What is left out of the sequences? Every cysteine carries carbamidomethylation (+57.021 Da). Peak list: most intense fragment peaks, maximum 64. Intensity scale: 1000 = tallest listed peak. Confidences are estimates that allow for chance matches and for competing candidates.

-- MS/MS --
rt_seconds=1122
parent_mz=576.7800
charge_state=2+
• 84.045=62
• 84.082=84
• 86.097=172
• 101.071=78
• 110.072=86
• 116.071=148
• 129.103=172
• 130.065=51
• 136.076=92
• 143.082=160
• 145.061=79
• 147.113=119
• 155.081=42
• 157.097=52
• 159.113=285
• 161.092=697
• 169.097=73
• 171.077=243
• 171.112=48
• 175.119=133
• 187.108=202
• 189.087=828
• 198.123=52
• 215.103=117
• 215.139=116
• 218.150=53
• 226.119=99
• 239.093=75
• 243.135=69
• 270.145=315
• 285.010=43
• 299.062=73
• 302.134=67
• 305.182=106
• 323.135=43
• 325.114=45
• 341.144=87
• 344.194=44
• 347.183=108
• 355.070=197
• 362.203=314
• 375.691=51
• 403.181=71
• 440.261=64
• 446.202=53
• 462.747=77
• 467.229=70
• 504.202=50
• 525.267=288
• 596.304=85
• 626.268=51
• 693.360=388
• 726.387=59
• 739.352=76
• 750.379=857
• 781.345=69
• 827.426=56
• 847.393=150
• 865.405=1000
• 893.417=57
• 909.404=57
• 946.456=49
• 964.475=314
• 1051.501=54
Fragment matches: 147.113 (y1 +K), 218.150 (y2 +A), 305.182 (y3 +S), 362.203 (y4 +G), 525.267 (y5 +Y), 596.304 (y6 +A), 693.360 (y7 +P), 347.183 (y7(2+)), 750.379 (y8 +G), 375.691 (y8(2+)), 865.405 (y9 +D), 964.475 (y10 +V), 1051.501 (y11 +S), 189.087 (b2 +TS), 403.181 (b4 +VD), 129.103 (y1-H2O), 344.194 (y4-H2O), 847.393 (y9-H2O), 946.456 (y10-H2O), 171.077 (b2-H2O), 270.145 (b3-H2O), 161.092 (a2), 145.061 (int. GS), 155.081 (int. GP), 159.113 (int. SV-CO), 169.097 (int. PA), 187.108 (int. SV), 215.103 (int. VD), 226.119 (int. GPA), 302.134 (int. SVD), 341.144 (int. DGPA), 84.082 (immonium K-NH3), 136.076 (immonium Y)
Suggested sequence: TSVDGPAYGSAK
Certainty: 99%
Alternative assignments: none found
Modifications: none | Chemical formula: C49H77N13O19 | Precursor mass error: -0.4 ppm | Matched intensity: 76% | Cleavages seen: 11 of 11 | Taxon: Frankia alni | Observed mass: 1151.545 Da

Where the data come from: The specimen is from Frankia alni ACN14a. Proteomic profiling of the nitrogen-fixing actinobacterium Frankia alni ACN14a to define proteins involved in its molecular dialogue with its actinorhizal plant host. Recorded for this sample: strain: ACN14a. Enzymatic digestion was performed using trypsin. The instrument was Q Exactive.